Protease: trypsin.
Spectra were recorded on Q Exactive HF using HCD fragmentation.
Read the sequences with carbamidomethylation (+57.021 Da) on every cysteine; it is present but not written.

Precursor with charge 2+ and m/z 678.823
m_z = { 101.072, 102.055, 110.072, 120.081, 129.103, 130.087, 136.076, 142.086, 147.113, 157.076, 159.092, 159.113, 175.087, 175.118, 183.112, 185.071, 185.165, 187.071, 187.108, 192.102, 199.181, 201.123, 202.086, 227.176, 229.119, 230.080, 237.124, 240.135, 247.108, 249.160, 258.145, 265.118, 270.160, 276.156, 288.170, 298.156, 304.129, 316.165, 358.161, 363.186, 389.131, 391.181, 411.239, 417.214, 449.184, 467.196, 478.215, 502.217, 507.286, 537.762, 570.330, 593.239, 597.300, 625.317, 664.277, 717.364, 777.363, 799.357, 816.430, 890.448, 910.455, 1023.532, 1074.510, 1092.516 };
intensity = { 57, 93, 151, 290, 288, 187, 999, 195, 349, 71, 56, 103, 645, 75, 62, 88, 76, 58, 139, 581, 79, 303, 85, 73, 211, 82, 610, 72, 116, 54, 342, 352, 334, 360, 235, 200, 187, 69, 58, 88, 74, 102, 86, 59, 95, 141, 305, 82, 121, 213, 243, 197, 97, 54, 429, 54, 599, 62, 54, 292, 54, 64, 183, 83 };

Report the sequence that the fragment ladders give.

The precursor ion (m/z 678.823, charge 2+) has a neutral mass of 1355.631 Da.

y series (read from the C-terminus; start 19.018, water plus a proton):
y1 147.113: +128.095 = K
y2 276.156: +129.043 = E
y3 391.181: +115.025 = D
y4 478.215: +87.034 = S
y5 593.239: +115.024 = D
y6 664.277: +71.038 = A
y7 777.363: +113.086 = L/I
y8 890.448: +113.085 = L/I
y 1092.516: +202.068 = possibly A + M, or D + S (order not shown)
The whole peptide (MH+) lies 264.12 above the last y ion, matching possibly T + Y (order not shown)

b ladder as read from the N-terminus, with a proton (1.007) as the base:
b2 265.118: +264.111 = possibly T + Y (order not shown)
b 467.196: +202.078 = possibly A + M, or D + S, or T + T (order not shown)

From these steps alone: [gap 264.111][gap 202.078]LLADSDEK. Any L could be I.

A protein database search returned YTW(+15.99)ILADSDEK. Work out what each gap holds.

264.111 Da is YT, whose residues add up to 264.111.
202.078 Da is W(+15.99), whose residues add up to 202.074.
Its calculated mass is 1355.625 Da, and the precursor gives 1355.631.

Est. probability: 90%
Assigned peaks: 102.055 = E immonium | 129.103 = y1-H2O | 130.087 = y1-NH3 | 136.076 = Y immonium | 147.113 = y1 | 159.092 = W immonium | 187.071 = int AD | 199.181 = int IL-CO | 227.176 = int IL | 237.124 = a2 | 247.108 = b2-H2O | 258.145 = y2-H2O | 265.118 = b2 | 276.156 = y2 | 288.170 = int W(+15.99)I-CO | 304.129 = int TW(+15.99) | 316.165 = int W(+15.99)I | 389.131 = int ADSD | 391.181 = y3 | 417.214 = int TW(+15.99)I | 449.184 = b3-H2O | 467.196 = b3 | 478.215 = y4 | 537.762 = y9-H2O^2 | 593.239 = y5 | 664.277 = y6 | 777.363 = y7 | 890.448 = y8 | 1074.510 = y9-H2O | 1092.516 = y9